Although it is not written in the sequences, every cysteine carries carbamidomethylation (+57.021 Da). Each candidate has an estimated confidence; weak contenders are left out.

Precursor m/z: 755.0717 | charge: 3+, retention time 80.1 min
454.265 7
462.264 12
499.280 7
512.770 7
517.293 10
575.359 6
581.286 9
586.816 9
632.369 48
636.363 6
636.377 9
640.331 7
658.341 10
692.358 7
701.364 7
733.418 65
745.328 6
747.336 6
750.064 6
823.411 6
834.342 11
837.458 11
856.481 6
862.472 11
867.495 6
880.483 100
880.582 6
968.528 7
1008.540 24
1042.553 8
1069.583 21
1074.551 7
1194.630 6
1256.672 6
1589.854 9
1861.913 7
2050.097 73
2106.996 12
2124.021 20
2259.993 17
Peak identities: 454.27 is int(PLKD); 462.26 is y4; 575.36 is y5; 632.37 is y6; 692.36 is b12^2+; 733.42 is y7; 862.47 is y8-H2O; 867.50 is b8; 880.48 is y8; 968.53 is b9; 1008.54 is y9; 1069.58 is b10; 1194.63 is y10; 2050.10 is y18
Hits:
- NVPLKDSITTWQFTGISLSR	99%
Elemental formula: C102H163N27O31
Theoretical neutral mass: 2262.2008 Da
Precursor error: -3.3 ppm
Explained intensity: 64%
Backbone bonds with an ion: 10 of 19
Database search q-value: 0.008
Neutral mass: 2262.193 Da
Stretches of unproven order: N1-V2, P3-I8, S17-R20

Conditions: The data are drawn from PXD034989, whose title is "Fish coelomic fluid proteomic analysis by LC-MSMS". The sample was digested using trypsin. The measurements were made on timsTOF Pro.